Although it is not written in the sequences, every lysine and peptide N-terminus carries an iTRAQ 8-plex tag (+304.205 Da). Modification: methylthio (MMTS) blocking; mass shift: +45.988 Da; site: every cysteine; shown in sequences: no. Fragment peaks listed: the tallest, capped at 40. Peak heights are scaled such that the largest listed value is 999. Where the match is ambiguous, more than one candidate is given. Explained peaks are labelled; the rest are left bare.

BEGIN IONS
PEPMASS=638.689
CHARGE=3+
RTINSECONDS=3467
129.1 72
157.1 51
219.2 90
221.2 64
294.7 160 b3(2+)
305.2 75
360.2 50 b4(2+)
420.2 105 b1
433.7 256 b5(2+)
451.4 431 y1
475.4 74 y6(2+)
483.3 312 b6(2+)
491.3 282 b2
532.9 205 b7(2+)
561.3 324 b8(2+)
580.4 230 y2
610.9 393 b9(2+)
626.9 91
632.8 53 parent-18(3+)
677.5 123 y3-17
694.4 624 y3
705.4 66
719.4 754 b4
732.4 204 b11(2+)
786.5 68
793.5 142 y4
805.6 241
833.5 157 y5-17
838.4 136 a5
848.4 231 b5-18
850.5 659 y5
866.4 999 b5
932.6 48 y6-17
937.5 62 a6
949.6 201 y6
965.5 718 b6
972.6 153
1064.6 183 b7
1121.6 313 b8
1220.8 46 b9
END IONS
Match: DAPMFVVGVNEK
How sure: 99%
Modified residues: only the fixed ones
Molecular formula: C72[13C]14H140N20[15N]2O24S
Calculated monoisotopic mass: 1913.0542 Da
Intensity explained: 90%
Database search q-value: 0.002

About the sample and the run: Taxonomy: Vitis vinifera. Sample details: strain: 41B embryogenic cell line; material: nuclei of embryogenic suspension cells; medium: half-strength MS medium with glycerol, maltose and naphthoxyacetic acid; extract: NaCl fraction (nucleosolic proteins); itraq mix: wild type (4 channels) and VvMSA-RNAi (4 channels). Peptides were generated by digestion with trypsin. Which instrument? LTQ Orbitrap Velos. The fragment scans are low resolution (about ±0.5 m/z).